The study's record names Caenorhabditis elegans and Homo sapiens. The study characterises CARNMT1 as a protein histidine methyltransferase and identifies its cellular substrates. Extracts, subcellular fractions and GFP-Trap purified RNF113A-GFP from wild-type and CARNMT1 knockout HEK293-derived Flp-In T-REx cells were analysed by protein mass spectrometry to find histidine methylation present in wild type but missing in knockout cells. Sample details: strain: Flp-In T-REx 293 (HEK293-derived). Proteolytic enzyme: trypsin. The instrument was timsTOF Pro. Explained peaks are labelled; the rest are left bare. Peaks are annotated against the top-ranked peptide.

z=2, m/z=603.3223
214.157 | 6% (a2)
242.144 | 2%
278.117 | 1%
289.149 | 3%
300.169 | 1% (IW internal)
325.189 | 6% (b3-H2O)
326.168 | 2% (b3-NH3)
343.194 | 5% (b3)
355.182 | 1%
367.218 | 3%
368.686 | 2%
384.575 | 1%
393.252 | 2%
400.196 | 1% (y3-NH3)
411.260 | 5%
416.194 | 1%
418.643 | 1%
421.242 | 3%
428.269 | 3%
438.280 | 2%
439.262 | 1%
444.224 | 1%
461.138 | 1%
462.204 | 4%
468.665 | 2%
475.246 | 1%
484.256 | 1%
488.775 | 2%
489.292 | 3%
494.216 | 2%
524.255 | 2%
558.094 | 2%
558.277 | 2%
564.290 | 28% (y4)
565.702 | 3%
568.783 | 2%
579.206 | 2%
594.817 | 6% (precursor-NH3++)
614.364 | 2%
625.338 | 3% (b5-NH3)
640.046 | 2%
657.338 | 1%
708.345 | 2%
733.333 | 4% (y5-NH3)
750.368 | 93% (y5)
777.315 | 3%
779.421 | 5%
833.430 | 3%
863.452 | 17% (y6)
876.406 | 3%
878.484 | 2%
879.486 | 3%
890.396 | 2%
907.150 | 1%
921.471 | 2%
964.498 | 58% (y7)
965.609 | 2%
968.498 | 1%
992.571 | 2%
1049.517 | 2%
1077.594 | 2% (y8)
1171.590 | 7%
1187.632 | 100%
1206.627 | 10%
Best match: QITIWFQNR
Assignment confidence: secure
Alternatives: nothing close
PTMs: none
Formula: C56H84N16O14
Calculated mass: 1204.6353 Da
Intensity explained: 51%
From protein: Homeobox protein Hox-B13 (HOXB13, Q92826)
Location: 259-267
Neutral mass: 1204.630 Da
Order not fixed by the main ion series: F6-R9